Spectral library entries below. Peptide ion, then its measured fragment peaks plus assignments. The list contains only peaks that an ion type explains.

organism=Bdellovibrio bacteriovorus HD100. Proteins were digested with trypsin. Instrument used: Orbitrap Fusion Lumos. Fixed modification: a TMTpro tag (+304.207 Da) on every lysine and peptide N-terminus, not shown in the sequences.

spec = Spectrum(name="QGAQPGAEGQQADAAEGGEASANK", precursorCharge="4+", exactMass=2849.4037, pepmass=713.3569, peaks=[(155.0818,5,"int PG"),(187.0711,6,"int EG"),(201.0871,4,"int AE"),(226.1184,7,"int QP"),(244.0927,4,"int EGG"),(258.1082,8,"int GAE"),(297.1194,5,"int EGQ-18"),(305.2142,8,"tag ion"),(314.1458,3,"int GQQ"),(315.1301,5,"int EGQ"),(355.1614,12,"int PGAE"),(433.2736,9,"b_1"),(451.3200,26,"y_1"),(490.2943,18,"b_2"),(533.3369,4,"a_3"),(540.2411,7,"int PGAEGQ"),(548.3367,4,"y_2-17"),(561.3315,36,"b_3"),(565.3629,42,"y_2"),(619.3757,2,"y_3-17"),(636.4005,23,"y_3"),(661.3948,10,"a_4"),(689.3901,100,"b_4"),(706.4072,3,"y_4-17"),(723.4322,27,"y_4"),(794.4667,11,"y_5"),(843.4640,5,"b_6"),(897.4760,3,"b_7-17"),(914.5005,8,"b_7"),(980.5364,3,"y_7"),(1037.5544,9,"y_8"),(1043.5432,8,"b_8"),(1100.5701,4,"b_9"),(1166.6002,3,"y_9"),(1237.6293,3,"y_10")])
Confidence in the match: 99%

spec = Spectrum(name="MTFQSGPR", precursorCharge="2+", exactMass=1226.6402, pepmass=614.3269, peaks=[(255.1446,100,"y_2-17"),(272.1701,24,"y_2"),(305.2133,31,"tag ion"),(312.1654,80,"y_3-17"),(329.1921,40,"y_3"),(377.1811,10,"int TFQ"),(399.1975,38,"y_4-17"),(408.2590,22,"a_1"),(416.2240,38,"y_4"),(436.2536,71,"b_1"),(519.2896,11,"b_2-18"),(527.2546,15,"y_5-17"),(537.3016,66,"b_2"),(544.2816,21,"y_5"),(605.3213,33,"parent-18^2"),(656.3752,17,"a_3"),(666.3607,11,"b_3-18"),(674.3243,10,"y_6-17"),(684.3696,67,"b_3"),(691.3501,40,"y_6"),(784.4304,18,"a_4"),(792.3972,75,"y_7"),(812.4277,66,"b_4"),(871.4692,10,"a_5"),(881.4510,12,"b_5-18"),(899.4570,40,"b_5"),(938.4675,13,"b_6-18"),(939.4492,10,"b_6-17"),(956.4776,52,"b_6")])
Confidence in the match: 99%

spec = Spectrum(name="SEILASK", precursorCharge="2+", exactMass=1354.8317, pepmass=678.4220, peaks=[(305.2149,51,"tag ion"),(392.2459,38,"b_1"),(433.3093,15,"y_1-18"),(451.3197,83,"y_1"),(521.2880,79,"b_2"),(538.3510,81,"y_2"),(606.3787,25,"a_3"),(609.3873,53,"y_3"),(634.3729,83,"b_3"),(722.4763,53,"y_4"),(747.4556,100,"b_4"),(818.4920,73,"b_5"),(835.5544,26,"y_5"),(905.5231,27,"b_6"),(964.6036,14,"y_6")])
Confidence in the match: 99%